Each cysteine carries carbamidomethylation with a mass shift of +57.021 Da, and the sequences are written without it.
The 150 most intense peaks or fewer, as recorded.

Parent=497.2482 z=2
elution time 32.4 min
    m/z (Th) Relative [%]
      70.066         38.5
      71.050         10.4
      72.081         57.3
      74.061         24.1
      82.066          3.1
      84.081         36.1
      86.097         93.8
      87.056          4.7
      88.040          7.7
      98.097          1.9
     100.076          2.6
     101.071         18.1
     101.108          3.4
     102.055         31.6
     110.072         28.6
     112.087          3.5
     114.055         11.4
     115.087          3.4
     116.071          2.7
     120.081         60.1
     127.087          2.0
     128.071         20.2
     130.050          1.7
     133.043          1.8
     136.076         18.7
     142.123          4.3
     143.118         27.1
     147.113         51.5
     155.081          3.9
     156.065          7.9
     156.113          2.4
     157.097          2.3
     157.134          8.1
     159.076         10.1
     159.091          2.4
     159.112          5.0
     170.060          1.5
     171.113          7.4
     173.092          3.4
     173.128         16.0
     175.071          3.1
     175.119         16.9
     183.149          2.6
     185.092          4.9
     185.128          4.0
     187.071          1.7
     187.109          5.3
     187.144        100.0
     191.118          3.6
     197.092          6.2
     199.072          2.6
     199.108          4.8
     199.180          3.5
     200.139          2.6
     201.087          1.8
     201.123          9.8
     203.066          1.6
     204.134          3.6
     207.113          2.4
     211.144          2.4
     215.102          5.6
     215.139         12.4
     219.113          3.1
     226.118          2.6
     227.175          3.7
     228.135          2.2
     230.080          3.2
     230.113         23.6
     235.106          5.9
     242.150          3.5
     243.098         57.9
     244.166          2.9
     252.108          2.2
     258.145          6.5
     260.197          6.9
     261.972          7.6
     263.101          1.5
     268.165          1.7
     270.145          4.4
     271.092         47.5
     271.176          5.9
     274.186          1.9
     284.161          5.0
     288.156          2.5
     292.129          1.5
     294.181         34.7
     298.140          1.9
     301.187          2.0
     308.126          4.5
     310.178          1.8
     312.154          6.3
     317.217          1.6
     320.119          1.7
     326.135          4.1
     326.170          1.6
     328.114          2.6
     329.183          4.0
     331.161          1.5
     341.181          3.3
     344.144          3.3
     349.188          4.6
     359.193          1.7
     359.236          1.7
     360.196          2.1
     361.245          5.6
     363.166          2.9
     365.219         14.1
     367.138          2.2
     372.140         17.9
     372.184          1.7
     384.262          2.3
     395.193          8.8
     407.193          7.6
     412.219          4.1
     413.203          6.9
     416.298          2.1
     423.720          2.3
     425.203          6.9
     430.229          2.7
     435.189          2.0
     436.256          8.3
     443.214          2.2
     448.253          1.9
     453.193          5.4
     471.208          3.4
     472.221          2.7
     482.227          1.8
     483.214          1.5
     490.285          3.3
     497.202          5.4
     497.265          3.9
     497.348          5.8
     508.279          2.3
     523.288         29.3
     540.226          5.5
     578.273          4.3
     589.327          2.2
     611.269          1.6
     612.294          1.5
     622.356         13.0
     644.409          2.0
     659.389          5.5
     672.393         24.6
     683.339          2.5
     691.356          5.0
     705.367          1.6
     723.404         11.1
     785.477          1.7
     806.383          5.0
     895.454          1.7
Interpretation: (+26)-EDTVSAAFK
Est. probability: 85%
Lower-ranked matches: anything else, probability 15%
Modified residues: an acetaldehyde adduct on the N-terminus
Intensity explained: 43%
Bonds covered: 8 of 8
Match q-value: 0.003
Protein match: Lumican (LUM, A0A8C0SV20)
Protein positions: 173-181
Taxon: Canis lupus
Ion assignments: y(1)+ 147.113; y(2)+ 294.181; y(3)+ 365.219; y(4)+ 436.256; y(5)+ 523.288; y(6)+ 622.356; y(7)+ 723.404; b(1)+ 156.065; b(2)+ 271.092; b(3)+ 372.140; b(4)+ 471.208; b(5)-H2O+ 540.226; b(6)-H2O+ 611.269; a(1)+ 128.071; a(2)+ 243.098; a(3)+ 344.144; a(4)+ 443.214; internal-SAA 230.113; internal-VSA 258.145; internal-TVS-H2O 270.145; internal-TVS 288.156; internal-VSAA 329.183; internal-TVSA 359.193; imm. V 72.081; imm. T 74.061; imm. K-NH3 84.081; imm. D 88.040; imm. K 101.108; imm. E 102.055; imm. F 120.081

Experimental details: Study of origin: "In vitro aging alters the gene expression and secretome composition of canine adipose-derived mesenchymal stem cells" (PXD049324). The sample was obtained from Canis lupus familiaris. Digest: trypsin. Spectra from Q Exactive Plus.